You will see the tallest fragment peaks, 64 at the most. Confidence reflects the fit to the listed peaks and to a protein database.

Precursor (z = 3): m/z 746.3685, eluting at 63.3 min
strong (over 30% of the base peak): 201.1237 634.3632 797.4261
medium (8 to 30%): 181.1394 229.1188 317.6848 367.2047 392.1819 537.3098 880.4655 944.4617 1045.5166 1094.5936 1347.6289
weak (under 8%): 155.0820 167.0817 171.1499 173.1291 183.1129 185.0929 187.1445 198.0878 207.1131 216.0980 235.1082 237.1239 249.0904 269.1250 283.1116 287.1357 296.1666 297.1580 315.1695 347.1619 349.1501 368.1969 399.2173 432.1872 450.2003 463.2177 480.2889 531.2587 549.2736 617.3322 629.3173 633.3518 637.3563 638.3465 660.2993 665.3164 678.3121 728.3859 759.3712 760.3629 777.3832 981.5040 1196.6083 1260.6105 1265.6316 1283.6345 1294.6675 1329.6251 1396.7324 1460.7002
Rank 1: DLYANTVLSGGTTM(+15.99)YPGIADR(+6.02)
Conf.: 0.99
Modifications: oxidation on M14 and a heavy SILAC label on R21
Calculated monoisotopic mass: 2236.0777 Da
Share of listed intensity explained: 80%
Cleavages seen: 16 of 20
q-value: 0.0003
Stretches of unproven order: D1-L2, N5-T6, G10-T12
Peak assignments: {"internal PG": 155.0820, "y1": 181.1394, "internal NT-H2O": 198.0878, "a2": 201.1237, "internal YA-CO": 207.1131, "internal NT": 216.0980, "b2": 229.1188, "internal YA": 235.1082, "internal TM(+15.99)": 249.0904, "internal ANT-H2O": 269.1250, "internal ANT": 287.1357, "y2": 296.1666, "internal NTV-H2O": 297.1580, "internal NTV": 315.1695, "y6^2": 317.6848, "internal YAN": 349.1501, "y3": 367.2047, "b3": 392.1819, "y7^2": 399.2173, "internal YANT": 450.2003, "b4": 463.2177, "y4": 480.2889, "y5": 537.3098, "y6-NH3": 617.3322, "y6": 634.3632, "b6-H2O": 660.2993, "y13-H2O^2": 665.3164, "b6": 678.3121, "b7-H2O": 759.3712, "b7": 777.3832, "y7": 797.4261, "y8-CH4SO": 880.4655, "y8": 944.4617, "y9": 1045.5166, "y12-CH4SO": 1196.6083, "y12": 1260.6105, "y13-CH4SO": 1283.6345, "y13-H2O": 1329.6251, "y13": 1347.6289}

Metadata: Species of origin: Homo sapiens. Digestion was done with trypsin. Tandem mass spectra were obtained on Q Exactive Plus by means of HCD fragmentation.